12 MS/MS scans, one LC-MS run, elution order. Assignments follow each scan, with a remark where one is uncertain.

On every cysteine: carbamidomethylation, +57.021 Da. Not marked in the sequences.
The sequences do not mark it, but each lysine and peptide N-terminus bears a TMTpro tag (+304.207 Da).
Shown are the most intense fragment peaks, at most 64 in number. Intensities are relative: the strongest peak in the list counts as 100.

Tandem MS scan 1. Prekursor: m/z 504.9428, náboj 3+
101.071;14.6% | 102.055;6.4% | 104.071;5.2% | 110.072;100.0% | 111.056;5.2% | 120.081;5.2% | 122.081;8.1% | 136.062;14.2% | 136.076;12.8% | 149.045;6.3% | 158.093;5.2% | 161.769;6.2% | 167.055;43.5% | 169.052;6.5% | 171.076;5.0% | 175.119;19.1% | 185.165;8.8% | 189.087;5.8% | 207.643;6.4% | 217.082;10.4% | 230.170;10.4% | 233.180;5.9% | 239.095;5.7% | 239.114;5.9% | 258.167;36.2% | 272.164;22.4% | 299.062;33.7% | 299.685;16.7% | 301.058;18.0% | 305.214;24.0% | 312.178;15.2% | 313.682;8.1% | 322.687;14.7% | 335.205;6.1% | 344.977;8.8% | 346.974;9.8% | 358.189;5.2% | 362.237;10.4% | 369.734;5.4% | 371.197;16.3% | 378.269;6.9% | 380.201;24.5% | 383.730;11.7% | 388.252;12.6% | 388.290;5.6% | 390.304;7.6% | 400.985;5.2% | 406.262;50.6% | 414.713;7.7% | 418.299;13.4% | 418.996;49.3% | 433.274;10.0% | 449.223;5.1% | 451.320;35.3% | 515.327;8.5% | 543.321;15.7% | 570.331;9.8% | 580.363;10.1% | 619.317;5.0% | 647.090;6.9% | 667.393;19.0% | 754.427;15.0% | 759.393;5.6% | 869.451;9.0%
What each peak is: y1 +K (451.320) | y2 +E (580.363) | y3 +S (667.393) | y4 +S (754.427) | y5 +D (869.451) | b1 +T (406.262) | b2 +H (543.321) | b2++ (272.164) | b3++ +T (322.687) | b4 +D (759.393) | b4++ (380.201) | b3-H2O++ (313.682) | b4-H2O++ (371.197) | b5-H2O++ (414.713) | a1 (378.269) | a2 (515.327) | imm E (102.055) | imm H (110.072) | cleaved tag (305.214)
Peptide: THTDSSEK (prob. 99%)
Formula: C51[13C]14H107N13[15N]4O23 | Calculated monoisotopic mass: 1511.8077 Da | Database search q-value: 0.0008 | Source protein: Golgi resident protein GCP60 (ACBD3, Q9H3P7) | Residues: 340-347

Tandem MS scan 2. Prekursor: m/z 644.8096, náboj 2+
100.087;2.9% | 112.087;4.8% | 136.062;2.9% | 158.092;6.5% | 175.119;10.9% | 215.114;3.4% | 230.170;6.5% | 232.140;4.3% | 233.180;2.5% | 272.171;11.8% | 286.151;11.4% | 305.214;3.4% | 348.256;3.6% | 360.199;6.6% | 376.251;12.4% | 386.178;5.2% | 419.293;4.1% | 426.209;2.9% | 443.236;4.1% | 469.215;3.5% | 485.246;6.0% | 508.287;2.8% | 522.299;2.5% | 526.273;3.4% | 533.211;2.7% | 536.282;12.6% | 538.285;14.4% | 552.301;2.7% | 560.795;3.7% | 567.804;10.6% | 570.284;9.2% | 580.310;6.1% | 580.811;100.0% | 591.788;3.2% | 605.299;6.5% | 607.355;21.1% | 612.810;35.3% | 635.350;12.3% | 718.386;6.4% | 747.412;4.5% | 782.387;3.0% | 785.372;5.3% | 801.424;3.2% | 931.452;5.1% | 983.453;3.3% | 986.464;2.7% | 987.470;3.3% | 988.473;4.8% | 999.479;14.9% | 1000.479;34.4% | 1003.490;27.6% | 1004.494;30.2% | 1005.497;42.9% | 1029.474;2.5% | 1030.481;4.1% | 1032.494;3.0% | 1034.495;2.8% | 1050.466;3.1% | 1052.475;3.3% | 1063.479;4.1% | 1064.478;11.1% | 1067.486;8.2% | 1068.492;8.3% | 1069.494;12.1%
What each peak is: y1 +R (175.119) | y2 +G (232.140) | y3 +Q (360.199) | b1 +A (376.251) | b2 +C (536.282) | b3 +V (635.350) | b4 +M(ox) (782.387) | y1-NH3 (158.092) | y2-NH3 (215.114) | y4-CH4SO (443.236) | b4-CH4SO (718.386) | a1 (348.256) | a2 (508.287) | a3 (607.355) | parent-CH4SO++ (612.810) | imm R-NH3 (112.087) | cleaved tag (305.214)
Peptide: ACVM(ox)M(ox)QGR (prob. 99%)
Formula: C44[13C]7H90N14[15N]2O16S3 | Calculated monoisotopic mass: 1287.6058 Da | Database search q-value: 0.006 | Source protein: Purine nucleoside phosphorylase (PNP, P00491) | Residues: 77-84

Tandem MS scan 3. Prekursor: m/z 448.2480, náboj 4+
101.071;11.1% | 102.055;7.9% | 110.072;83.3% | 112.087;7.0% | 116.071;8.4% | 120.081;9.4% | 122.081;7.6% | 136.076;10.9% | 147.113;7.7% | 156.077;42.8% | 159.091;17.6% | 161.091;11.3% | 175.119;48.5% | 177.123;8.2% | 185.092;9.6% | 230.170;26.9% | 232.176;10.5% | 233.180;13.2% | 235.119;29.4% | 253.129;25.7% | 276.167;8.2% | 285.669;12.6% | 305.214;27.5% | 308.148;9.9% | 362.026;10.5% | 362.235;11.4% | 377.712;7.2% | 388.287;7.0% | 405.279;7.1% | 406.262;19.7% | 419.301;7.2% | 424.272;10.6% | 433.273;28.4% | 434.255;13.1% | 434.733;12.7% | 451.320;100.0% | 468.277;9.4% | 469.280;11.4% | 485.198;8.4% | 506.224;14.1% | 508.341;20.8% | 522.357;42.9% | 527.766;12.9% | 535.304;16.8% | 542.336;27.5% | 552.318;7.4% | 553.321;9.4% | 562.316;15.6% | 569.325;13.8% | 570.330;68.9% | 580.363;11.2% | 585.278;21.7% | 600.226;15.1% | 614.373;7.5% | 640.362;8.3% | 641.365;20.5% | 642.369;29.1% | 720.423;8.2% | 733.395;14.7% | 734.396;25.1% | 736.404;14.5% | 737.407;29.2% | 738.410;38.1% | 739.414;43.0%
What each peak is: y1 +K (451.320) | y2 +A (522.357) | b1 +G (362.235) | b2 +A (433.273) | b3 +H (570.330) | b3++ (285.669) | b5++ +PS (377.712) | b7++ +GG (434.733) | b9++ +AD (527.766) | b10++ +D (585.278) | b3-H2O (552.318) | b5-H2O (736.404) | a2 (405.279) | a3 (542.336) | internal-PSGGAD (485.198) | imm H (110.072) | cleaved tag (305.214)
Peptide: GAHPSGGADDVAK (prob. 99%)
Formula: C64[13C]14H126N18[15N]4O25 | Calculated monoisotopic mass: 1788.9616 Da | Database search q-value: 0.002 | Source protein: Cytoskeleton-associated protein 4 (CKAP4, Q07065) | Residues: 22-34

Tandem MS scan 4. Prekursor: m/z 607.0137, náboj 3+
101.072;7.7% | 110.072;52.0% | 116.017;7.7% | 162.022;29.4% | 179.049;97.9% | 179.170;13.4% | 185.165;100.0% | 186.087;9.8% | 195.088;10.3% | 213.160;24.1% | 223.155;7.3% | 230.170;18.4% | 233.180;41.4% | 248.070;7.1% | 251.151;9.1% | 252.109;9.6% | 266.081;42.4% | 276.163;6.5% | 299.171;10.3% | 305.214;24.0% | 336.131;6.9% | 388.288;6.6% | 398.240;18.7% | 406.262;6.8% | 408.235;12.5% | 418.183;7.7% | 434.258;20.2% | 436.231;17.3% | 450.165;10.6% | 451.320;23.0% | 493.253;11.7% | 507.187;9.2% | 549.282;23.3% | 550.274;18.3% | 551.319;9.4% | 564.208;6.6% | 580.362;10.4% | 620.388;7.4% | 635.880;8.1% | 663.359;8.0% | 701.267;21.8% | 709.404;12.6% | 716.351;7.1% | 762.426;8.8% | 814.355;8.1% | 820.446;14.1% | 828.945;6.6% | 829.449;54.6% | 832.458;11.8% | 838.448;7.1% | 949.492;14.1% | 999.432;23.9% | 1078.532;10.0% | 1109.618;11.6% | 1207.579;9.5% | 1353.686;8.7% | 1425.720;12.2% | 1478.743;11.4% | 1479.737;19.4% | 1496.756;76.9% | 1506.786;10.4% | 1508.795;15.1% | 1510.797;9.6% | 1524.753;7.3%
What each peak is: y1 +K (451.320) | y2 +E (580.362) | y3 +E (709.404) | y4 +E (838.448) | y5++ +K (635.880) | b1 +E (434.258) | b2 +D (549.282) | a1 (406.262) | cleaved tag (305.214)
Peptide: EDKEEEK (prob. 90%)
Formula: C60[13C]21H134N12[15N]6O27 | Calculated monoisotopic mass: 1818.0192 Da | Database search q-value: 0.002

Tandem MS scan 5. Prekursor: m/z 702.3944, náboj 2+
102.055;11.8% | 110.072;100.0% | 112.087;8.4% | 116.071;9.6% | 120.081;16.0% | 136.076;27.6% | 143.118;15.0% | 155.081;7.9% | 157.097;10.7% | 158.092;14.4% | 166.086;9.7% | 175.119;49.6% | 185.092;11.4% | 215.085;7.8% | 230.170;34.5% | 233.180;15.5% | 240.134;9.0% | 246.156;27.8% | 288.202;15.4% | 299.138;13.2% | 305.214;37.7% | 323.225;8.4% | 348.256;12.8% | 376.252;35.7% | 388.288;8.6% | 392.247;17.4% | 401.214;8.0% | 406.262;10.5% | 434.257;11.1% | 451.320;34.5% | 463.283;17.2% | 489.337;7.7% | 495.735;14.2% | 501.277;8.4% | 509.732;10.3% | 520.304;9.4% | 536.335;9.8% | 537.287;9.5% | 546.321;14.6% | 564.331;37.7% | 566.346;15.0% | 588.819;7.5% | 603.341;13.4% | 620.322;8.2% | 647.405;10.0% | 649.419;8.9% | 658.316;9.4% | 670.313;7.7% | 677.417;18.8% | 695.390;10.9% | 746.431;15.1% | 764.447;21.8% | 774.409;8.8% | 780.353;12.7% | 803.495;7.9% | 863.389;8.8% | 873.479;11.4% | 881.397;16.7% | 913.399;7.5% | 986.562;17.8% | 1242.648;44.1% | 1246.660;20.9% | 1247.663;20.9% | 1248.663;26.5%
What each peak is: y1 +R (175.119) | y2 +A (246.156) | y6 (658.316) | b1 +A (376.252) | b2 +L (489.337) | b4 +AS (647.405) | b6 +VG (803.495) | y1-NH3 (158.092) | a1 (348.256) | imm E (102.055) | imm R-NH3 (112.087) | cleaved tag (305.214)
Peptide: ALASVGPEEAR (prob. 99%)
Formula: C54[13C]7H103N15[15N]2O20 | Calculated monoisotopic mass: 1402.7741 Da | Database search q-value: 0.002 | Source protein: Inositol-trisphosphate 3-kinase B (ITPKB, P27987) | Residues: 417-427

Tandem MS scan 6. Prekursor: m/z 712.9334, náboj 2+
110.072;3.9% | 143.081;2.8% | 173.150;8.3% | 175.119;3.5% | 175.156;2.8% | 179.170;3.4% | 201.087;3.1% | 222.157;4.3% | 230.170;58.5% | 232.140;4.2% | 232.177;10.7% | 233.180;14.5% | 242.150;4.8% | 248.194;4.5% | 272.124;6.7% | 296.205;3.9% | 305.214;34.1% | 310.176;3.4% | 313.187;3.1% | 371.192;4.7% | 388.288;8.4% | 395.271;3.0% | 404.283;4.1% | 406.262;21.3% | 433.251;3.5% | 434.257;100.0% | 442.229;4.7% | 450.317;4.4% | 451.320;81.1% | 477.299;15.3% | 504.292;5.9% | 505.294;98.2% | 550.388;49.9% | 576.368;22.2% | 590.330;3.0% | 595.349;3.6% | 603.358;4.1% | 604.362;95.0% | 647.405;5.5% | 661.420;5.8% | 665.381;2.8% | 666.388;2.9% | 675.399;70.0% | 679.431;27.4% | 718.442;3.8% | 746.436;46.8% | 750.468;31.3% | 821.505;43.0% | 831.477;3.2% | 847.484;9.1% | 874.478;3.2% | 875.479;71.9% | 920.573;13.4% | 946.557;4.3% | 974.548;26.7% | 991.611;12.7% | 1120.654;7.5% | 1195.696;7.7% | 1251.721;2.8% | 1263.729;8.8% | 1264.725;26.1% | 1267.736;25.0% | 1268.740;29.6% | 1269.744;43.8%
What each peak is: y1 +K (451.320) | y2 +V (550.388) | y3 +E (679.431) | y4 +A (750.468) | y5 +A (821.505) | y6 +V (920.573) | y7 +A (991.611) | b1 +E (434.257) | b2 +A (505.294) | b3 +V (604.362) | b4 +A (675.399) | b5 +A (746.436) | b6 +E (875.479) | b7 +V (974.548) | y3-H2O (661.420) | a1 (406.262) | a2 (477.299) | a3 (576.368) | a4 (647.405) | a5 (718.442) | a6 (847.484) | a7 (946.557) | internal-AA (143.081) | internal-AE (201.087) | internal-AVA (242.150) | internal-AAE (272.124) | internal-AVAA (313.187) | internal-VAAE (371.192) | cleaved tag (305.214)
Peptide: EAVAAEVK (prob. 99%)
Formula: C51[13C]14H111N11[15N]4O19 | Calculated monoisotopic mass: 1423.8532 Da | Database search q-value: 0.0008 | Source protein: High mobility group nucleosome-binding domain-containing protein 5 (HMGN5, P82970) | Residues: 117-124

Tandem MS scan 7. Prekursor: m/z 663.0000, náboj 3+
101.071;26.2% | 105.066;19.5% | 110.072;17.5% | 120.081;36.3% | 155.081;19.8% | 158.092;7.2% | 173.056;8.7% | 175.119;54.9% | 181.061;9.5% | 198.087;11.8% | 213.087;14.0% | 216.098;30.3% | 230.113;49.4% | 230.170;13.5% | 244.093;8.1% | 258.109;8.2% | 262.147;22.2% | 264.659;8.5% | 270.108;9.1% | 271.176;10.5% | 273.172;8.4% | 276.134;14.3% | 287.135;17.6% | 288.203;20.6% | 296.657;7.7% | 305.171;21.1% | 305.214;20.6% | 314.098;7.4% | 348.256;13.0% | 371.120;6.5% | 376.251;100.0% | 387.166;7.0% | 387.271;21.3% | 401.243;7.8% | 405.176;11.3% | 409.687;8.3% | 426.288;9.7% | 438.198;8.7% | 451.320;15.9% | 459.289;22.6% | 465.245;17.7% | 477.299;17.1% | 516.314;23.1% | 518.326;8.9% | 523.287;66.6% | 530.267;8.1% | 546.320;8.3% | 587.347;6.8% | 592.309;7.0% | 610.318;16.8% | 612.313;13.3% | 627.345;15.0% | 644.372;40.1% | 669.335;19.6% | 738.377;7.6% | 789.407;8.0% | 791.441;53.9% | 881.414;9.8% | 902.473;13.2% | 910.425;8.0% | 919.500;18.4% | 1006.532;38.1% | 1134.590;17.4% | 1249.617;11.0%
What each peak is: y1 +R (175.119) | y2 +I (288.203) | y3 +V (387.271) | y4 +E (516.314) | y5 +Q (644.372) | y6 +F (791.441) | y7 +Q (919.500) | y8 +S (1006.532) | y10 +GA (1134.590) | y11 +D (1249.617) | b1 +A (376.251) | b2 +M(ox) (523.287) | b3 +S (610.318) | b4 +Q (738.377) | b6 +DG (910.425) | y1-NH3 (158.092) | y2-NH3 (271.176) | y5-NH3 (627.345) | y7-NH3 (902.473) | b2-CH4SO (459.289) | b3-CH4SO (546.320) | b3-H2O (592.309) | b5-CH4SO (789.407) | a1 (348.256) | internal-DG (173.056) | internal-SQ-H2O (198.087) | internal-SQ (216.098) | internal-QE-CO (230.113) | internal-QD (244.093) | internal-QE (258.109) | internal-QF (276.134) | internal-ASQ (287.135) | internal-FQE-H2O (387.166) | internal-FQE (405.176) | imm Q (101.071) | imm F (120.081) | cleaved tag (305.214)
Peptide: AM(ox)SQDGASQFQEVIR (prob. 99%)
Formula: C77[13C]7H136N22[15N]2O29S | Calculated monoisotopic mass: 1985.9801 Da | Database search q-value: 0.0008 | Source protein: UTP--glucose-1-phosphate uridylyltransferase (UGP2, Q16851) | Residues: 11-25

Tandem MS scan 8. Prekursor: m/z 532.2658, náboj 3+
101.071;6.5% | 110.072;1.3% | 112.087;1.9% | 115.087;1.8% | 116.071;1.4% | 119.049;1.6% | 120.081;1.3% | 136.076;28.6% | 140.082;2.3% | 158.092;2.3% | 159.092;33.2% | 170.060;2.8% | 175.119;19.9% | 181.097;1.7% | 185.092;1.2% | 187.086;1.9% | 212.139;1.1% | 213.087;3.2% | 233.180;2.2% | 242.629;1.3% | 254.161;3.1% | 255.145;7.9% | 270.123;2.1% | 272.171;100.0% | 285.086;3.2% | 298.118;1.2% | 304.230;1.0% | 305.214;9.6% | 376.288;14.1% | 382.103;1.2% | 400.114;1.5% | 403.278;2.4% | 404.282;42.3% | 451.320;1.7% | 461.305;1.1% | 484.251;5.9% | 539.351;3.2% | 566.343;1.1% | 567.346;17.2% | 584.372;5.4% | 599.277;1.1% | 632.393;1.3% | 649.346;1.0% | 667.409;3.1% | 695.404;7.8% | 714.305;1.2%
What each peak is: y1 +R (175.119) | y2 +P (272.171) | y4 +PD (484.251) | y4++ (242.629) | y5 +D (599.277) | y6 +D (714.305) | b1 +V (404.282) | b2 +Y (567.346) | b3 +Q (695.404) | y1-NH3 (158.092) | y2-H2O (254.161) | y2-NH3 (255.145) | a1 (376.288) | a2 (539.351) | a3 (667.409) | internal-DP-CO (185.092) | internal-DP (213.087) | imm Q (101.071) | imm R-NH3 (112.087) | imm Y (136.076) | imm W (159.092) | cleaved tag (305.214)
Peptide: VYQWDDPDPR (prob. 99%)
Formula: C66[13C]7H104N16[15N]2O22 | Calculated monoisotopic mass: 1593.7748 Da | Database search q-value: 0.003 | Source protein: Fatty acid synthase (FASN, P49327) | Residues: 958-967

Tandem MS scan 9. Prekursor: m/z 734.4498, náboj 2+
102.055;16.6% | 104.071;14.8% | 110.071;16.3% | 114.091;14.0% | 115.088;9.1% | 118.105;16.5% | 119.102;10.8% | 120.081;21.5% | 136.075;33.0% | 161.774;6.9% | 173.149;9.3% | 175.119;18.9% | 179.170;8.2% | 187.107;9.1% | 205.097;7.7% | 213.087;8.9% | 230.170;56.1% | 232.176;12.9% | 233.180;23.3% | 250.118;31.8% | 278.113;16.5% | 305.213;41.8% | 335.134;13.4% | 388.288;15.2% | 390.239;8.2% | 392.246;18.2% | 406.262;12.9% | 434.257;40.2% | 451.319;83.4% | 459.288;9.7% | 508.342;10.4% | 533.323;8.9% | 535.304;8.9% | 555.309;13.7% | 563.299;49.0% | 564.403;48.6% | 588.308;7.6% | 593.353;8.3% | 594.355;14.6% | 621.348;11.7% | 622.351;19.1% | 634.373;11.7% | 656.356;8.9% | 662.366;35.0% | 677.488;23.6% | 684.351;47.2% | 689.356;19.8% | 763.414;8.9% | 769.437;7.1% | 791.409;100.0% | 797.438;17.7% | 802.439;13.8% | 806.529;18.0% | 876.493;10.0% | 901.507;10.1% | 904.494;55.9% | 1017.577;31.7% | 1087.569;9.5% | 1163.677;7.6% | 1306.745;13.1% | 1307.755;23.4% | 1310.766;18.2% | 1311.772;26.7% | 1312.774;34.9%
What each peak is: y1 +K (451.319) | y2 +L (564.403) | y3 +I (677.488) | y4 +E (806.529) | b1 +E (434.257) | b2 +E (563.299) | b3 +V (662.366) | b4 +E (791.409) | b5 +I (904.494) | b6 +L (1017.577) | a1 (406.262) | a2 (535.304) | a3 (634.373) | a4 (763.414) | a5 (876.493) | imm E (102.055) | cleaved tag (305.213)
Peptide: EEVEILK (prob. 70%); alternatively EIDELIK (prob. 30%)

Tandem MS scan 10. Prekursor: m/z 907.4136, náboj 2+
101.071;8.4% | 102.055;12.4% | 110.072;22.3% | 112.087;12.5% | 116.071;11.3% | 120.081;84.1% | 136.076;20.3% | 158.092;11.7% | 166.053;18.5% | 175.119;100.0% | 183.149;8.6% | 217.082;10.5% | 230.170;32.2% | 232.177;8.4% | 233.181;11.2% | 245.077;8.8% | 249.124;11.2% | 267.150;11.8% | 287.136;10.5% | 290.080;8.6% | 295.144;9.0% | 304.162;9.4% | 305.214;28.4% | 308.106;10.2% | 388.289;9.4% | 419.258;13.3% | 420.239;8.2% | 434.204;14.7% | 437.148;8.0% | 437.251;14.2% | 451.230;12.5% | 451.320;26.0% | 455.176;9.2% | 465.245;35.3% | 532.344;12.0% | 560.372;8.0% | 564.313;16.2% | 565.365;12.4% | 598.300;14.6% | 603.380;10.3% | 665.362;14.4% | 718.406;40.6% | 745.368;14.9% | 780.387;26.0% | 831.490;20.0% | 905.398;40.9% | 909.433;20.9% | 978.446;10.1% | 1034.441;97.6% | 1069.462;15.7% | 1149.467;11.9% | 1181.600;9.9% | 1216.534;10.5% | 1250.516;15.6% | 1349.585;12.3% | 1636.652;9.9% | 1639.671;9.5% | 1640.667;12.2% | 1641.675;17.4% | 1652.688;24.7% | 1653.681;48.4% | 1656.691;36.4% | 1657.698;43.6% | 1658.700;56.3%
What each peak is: y1 +R (175.119) | y2 +E (304.162) | y3 +F (451.230) | y4 +F (598.300) | y5 +F (745.368) | y6 +C (905.398) | y7 +E (1034.441) | y8 +D (1149.467) | y9 +T (1250.516) | y10 +V (1349.585) | b1 +C (465.245) | b2 +V (564.313) | b3 +T (665.362) | b4 +D (780.387) | b5 +E (909.433) | b6 +C (1069.462) | b7 +F (1216.534) | y1-NH3 (158.092) | y2-NH3 (287.136) | y3-NH3 (434.204) | a1 (437.251) | internal-TD (217.082) | internal-DE (245.077) | internal-FF-CO (267.150) | internal-EC (290.080) | internal-FF (295.144) | internal-CF (308.106) | internal-ECF (437.148) | internal-CFF (455.176) | imm E (102.055) | imm R-NH3 (112.087) | imm F (120.081) | cleaved tag (305.214)
Peptide: CVTDECFFFER (prob. 99%)
Formula: C74[13C]7H117N17[15N]2O24S2 | Calculated monoisotopic mass: 1812.8136 Da | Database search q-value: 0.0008 | Source protein: Fibroblast growth factor 2 (FGF2, P09038) | Residues: 229-239

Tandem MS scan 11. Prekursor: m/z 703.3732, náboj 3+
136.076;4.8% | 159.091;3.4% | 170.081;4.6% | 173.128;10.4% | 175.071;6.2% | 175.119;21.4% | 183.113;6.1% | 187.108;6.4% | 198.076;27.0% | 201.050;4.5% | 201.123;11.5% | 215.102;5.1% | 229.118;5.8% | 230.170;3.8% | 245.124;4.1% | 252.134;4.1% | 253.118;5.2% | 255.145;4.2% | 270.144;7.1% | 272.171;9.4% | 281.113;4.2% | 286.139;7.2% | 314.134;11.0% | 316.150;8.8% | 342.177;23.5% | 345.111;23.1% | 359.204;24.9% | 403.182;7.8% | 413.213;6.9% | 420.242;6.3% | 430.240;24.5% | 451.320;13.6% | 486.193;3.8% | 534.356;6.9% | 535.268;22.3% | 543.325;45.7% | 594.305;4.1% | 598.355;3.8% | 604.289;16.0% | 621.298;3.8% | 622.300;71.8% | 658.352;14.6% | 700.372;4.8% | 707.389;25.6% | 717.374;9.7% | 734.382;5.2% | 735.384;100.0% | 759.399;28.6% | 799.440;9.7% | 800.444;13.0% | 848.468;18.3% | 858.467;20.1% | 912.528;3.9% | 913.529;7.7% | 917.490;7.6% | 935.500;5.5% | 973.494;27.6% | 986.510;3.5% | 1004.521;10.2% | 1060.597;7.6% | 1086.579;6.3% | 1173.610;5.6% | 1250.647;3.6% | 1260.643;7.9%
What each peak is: y1 +R (175.119) | y3 +PS (359.204) | y4 +A (430.240) | y5 +I (543.325) | y6 +D (658.352) | y7 +T (759.399) | y8 +V (858.467) | y9 +D (973.494) | y10 +L (1086.579) | y11 +S (1173.610) | y12 +S (1260.643) | b1 +D (420.242) | b2 +D (535.268) | b3 +S (622.300) | b4 +I (735.384) | b5 +I (848.468) | b6 +S (935.500) | b9 +SLD (1250.647) | y2-NH3 (245.124) | y3-NH3 (342.177) | y4-NH3 (413.213) | b3-H2O (604.289) | b4-H2O (717.374) | b6-H2O (917.490) | b7-H2O (1004.521) | a3 (594.305) | a4 (707.389) | internal-SI-CO (173.128) | internal-SS (175.071) | internal-SI-H2O (183.113) | internal-DV-CO (187.108) | internal-SI (201.123) | internal-DV (215.102) | internal-LD (229.118) | internal-DSI (316.150) | internal-SSLD (403.182)
Peptide: DDSIISSLDVTDIAPSR (prob. 99%)
Formula: C83[13C]7H151N21[15N]2O34 | Calculated monoisotopic mass: 2107.0969 Da | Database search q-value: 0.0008 | Source protein: DNA repair protein XRCC4 (XRCC4, Q13426) | Residues: 254-270

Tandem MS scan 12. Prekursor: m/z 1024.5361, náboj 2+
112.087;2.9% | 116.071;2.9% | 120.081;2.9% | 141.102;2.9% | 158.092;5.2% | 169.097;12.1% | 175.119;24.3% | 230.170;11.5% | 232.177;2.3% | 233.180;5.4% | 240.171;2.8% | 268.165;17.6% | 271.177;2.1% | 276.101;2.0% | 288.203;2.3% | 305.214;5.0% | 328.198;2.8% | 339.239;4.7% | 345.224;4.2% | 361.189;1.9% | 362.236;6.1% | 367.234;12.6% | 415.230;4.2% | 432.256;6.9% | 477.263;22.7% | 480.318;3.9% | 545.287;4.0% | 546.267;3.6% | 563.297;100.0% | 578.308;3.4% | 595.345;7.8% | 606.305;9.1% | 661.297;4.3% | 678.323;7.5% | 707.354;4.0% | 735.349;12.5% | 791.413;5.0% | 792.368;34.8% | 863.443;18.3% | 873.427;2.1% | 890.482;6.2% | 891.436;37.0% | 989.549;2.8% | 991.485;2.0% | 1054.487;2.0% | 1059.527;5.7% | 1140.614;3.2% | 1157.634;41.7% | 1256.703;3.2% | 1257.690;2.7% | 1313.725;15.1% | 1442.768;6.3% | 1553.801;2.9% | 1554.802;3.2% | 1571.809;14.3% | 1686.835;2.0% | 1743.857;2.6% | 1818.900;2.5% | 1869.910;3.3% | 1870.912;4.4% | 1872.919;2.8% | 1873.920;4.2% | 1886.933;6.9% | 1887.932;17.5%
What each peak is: y1 +R (175.119) | y2 +L (288.203) | y3 +G (345.224) | y4 +S (432.256) | y5 +M (563.297) | y6 +D (678.323) | y7 +I (791.413) | y8 +V (890.482) | y9 +V (989.549) | y11 +PA (1157.634) | y12 +V (1256.703) | y13 +G (1313.725) | y14 +E (1442.768) | y15 +E (1571.809) | y16 +D (1686.835) | b1 +G (362.236) | b2 +D (477.263) | b3 +E (606.305) | b4 +E (735.349) | b5 +G (792.368) | b6 +V (891.436) | b8 +PA (1059.527) | y1-NH3 (158.092) | y2-NH3 (271.177) | y3-NH3 (328.198) | y4-NH3 (415.230) | y5-H2O (545.287) | y5-NH3 (546.267) | y6-NH3 (661.297) | y11-NH3 (1140.614) | y15-H2O (1553.801) | b6-H2O (873.427) | a3 (578.308) | a4 (707.354) | a6 (863.443) | internal-PA-CO (141.102) | internal-PA (169.097) | internal-VPA (268.165) | internal-MSG (276.101) | internal-VPAV (367.234) | internal-PAVVI (480.318) | internal-PAVVID (595.345) | imm R-NH3 (112.087) | cleaved tag (305.214) | y15-H2O isotope (1554.802)
Peptide: GDEEGVPAVVIDMSGLR (prob. 99%)
Formula: C81[13C]7H147N21[15N]2O30S | Calculated monoisotopic mass: 2047.0580 Da | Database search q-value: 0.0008 | Source protein: Plastin-2 (LCP1, P13796) | Residues: 310-326

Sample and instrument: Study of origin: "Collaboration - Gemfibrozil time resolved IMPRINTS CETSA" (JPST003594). Organism: Homo sapiens. Time-resolved IMPRINTS-CETSA (thermal shift proteomics) study of PC3 prostate cancer cells treated with 1 mM gemfibrozil, to find proteins whose thermal stability changes over time after treatment. DMSO control and four treatment times (30 min, 2 h, 6 h, 12 h) in three biological replicates were TMT16-multiplexed per heating temperature and fractionated before LC-MS. The protein sample was treated with trypsin for digestion. Instrument used: Q Exactive. Fragmentation used: HCD.